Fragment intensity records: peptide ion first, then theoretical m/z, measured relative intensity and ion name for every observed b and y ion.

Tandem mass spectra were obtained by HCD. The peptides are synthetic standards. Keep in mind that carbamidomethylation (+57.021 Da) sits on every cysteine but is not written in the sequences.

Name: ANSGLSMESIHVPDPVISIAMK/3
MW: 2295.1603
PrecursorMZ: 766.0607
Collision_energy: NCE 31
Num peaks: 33
147.11 23 y1
186.09 80 b2
273.12 17 b3
278.15 11 y2
330.14 10 b4
349.19 19 y3
429.76 5 y8^2+
443.22 6 b5
462.27 2 y4
487.27 1 y9^2+
530.26 2 b6
549.31 34 y5
585.33 2 y11^2+
653.86 3 y12^2+
662.39 14 y6
710.41 3 y13^2+
761.46 2 y7
818.44 9 y15^2+
858.51 47 y8
877.37 1 b9
883.96 9 y16^2+
927.48 24 y17^2+
973.54 6 y9
984.02 3 y18^2+
1012.53 15 y19^2+
1056.05 14 y20^2+
1070.59 100 y10
1169.66 16 y11
1306.72 14 y12
1419.80 2 y13
1506.83 1 y14
1635.88 1 y15
1766.92 1 y16

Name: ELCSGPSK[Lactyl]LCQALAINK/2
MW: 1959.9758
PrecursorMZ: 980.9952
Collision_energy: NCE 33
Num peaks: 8
147.11 35 y1
243.13 20 b2
261.16 100 y2
374.24 44 y3
445.28 75 y4
558.36 17 y5
629.40 12 y6
1471.79 22 y13

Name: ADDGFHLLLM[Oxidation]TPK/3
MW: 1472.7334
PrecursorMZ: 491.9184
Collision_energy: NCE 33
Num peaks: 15
147.11 21 y1
187.07 48 b2
244.17 100 y2
302.10 6 b3
345.21 19 y3
484.78 54 y8^2+
492.25 41 y4
586.83 22 y10^2+
605.33 33 y5
643.25 4 b6
644.34 28 y11^2+
701.86 27 y12^2+
718.42 51 y6
831.50 46 y7
968.56 18 y8

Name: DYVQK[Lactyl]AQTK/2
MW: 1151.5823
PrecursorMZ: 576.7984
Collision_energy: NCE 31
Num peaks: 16
147.11 22 y1
248.16 29 y2
279.10 100 b2
376.22 11 y3
378.17 16 b3
388.22 18 y6^2+
389.19 2 b6^2+
437.75 15 y7^2+
447.26 46 y4
453.22 1 b7^2+
506.22 7 b4
647.37 67 y5
706.34 5 b5
775.43 57 y6
777.38 3 b6
874.50 62 y7

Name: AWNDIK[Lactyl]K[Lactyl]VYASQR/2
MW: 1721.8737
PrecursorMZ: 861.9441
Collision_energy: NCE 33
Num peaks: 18
175.12 23 y1
258.12 42 b2
303.18 5 y2
372.17 6 b3
390.21 22 y3
461.25 26 y4
462.25 4 y7^2+
487.19 25 b4
562.31 2 y8^2+
600.28 4 b5
624.31 60 y5
723.38 46 y6
800.39 3 b6
923.49 74 y7
1123.61 100 y8
1236.69 25 y9
1351.72 30 y10
1465.76 31 y11

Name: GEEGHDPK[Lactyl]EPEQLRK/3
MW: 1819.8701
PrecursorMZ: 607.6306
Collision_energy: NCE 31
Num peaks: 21
147.11 12 y1
187.07 3 b2
303.21 5 y2
316.11 1 b3
337.20 5 y5^2+
385.73 76 y6^2+
416.30 1 y3
450.25 1 y7^2+
544.36 21 y4
598.84 20 y9^2+
639.27 2 b11^2+
656.35 5 y10^2+
673.40 11 y5
724.88 10 y11^2+
753.39 8 y12^2+
770.45 100 y6
817.91 9 y13^2+
899.49 11 y7
1099.61 2 y8
1196.66 4 y9
1311.69 2 y10

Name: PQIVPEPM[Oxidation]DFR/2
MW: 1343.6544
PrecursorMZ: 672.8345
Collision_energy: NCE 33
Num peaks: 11
175.12 21 y1
226.12 100 b2
322.19 31 y2
339.20 75 b3
437.21 2 y3
438.27 14 b4
454.20 2 y7^2+
681.30 14 y5
907.40 72 y7
1006.47 17 y8
1119.55 17 y9

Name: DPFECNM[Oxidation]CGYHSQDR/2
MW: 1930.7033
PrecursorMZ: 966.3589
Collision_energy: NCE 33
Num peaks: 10
175.12 64 y1
213.09 51 b2
290.15 19 y2
360.16 45 b3
418.20 22 y3
489.20 27 b4
505.24 100 y4
642.30 80 y5
805.36 12 y6
862.38 44 y7

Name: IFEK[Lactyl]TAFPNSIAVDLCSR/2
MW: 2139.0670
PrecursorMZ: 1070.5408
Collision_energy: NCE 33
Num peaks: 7
175.12 100 y1
261.16 48 b2
390.20 27 b3
560.79 17 b9^2+
939.97 27 b16^2+
940.46 16 y16^2+
1134.56 67 y10

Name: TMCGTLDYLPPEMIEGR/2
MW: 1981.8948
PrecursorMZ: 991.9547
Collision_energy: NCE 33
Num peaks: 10
175.12 37 y1
232.14 18 y2
605.31 10 y5
831.40 10 y7
928.46 100 y8
1041.54 17 y9
1152.51 11 b10
1204.60 9 y10
1319.63 14 y11
1432.71 12 y12